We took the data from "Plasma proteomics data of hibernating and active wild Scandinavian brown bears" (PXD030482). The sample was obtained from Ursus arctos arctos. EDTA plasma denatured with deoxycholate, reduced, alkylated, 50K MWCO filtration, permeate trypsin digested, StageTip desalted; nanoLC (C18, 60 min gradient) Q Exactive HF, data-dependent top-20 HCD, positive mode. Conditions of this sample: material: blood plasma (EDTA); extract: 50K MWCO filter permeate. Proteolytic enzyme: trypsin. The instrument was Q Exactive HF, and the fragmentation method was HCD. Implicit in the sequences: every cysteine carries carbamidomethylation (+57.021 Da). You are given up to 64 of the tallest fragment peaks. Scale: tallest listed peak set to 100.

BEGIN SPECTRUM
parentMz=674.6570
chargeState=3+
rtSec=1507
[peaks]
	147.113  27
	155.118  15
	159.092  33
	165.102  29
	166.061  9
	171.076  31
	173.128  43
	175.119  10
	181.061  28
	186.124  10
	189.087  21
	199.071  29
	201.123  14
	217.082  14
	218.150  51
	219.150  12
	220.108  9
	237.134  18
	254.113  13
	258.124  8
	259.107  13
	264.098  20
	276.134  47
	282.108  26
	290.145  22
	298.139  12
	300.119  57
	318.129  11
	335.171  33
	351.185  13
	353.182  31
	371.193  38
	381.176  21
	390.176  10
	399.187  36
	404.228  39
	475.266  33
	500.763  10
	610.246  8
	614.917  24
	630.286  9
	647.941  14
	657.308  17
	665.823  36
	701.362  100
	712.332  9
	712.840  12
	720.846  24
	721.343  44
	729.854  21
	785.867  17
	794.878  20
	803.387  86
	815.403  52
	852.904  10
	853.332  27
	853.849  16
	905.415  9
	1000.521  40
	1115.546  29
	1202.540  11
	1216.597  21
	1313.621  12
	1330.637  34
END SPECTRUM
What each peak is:
- y1 +K, 147.113
- y2 +A, 218.150
- y3 +W, 404.228
- y4 +A, 475.266
- y6 +PE, 701.362
- y6(2+), 351.185
- y7 +N, 815.403
- y9 +GK, 1000.521
- y9(2+), 500.763
- y10 +D, 1115.546
- y11 +T, 1216.597
- y12 +N, 1330.637
- y12(2+), 665.823
- y13(2+) +Q, 729.854
- y14(2+) +F, 803.387
- b2 +ES, 217.082
- b3 +T, 318.129
- y2-NH3, 201.123
- y12-NH3, 1313.621
- y12-NH3(2+), 657.308
- y13-H2O(2+), 720.846
- y13-NH3(2+), 721.343
- y14-NH3(2+), 794.878
- b2-H2O, 199.071
- b3-H2O, 300.119
- b4-H2O, 399.187
- a2, 189.087
- internal GK, 186.124
- internal AW, 258.124
- internal FQ, 276.134
- internal PEA, 298.139
- internal FQN, 390.176
- W immonium, 159.092
ID: ESTVFQNTDGKNPEAWAK (99%)
Modified residues: none; Formula: C88H132N24O31; Calculated monoisotopic mass: 2020.9490 Da; Matched intensity: 63%; Bonds covered: 14 of 17; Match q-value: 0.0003; Neutral mass: 2020.949 Da; Stretches of unproven order: E1-S2, G10-K11, P13-E14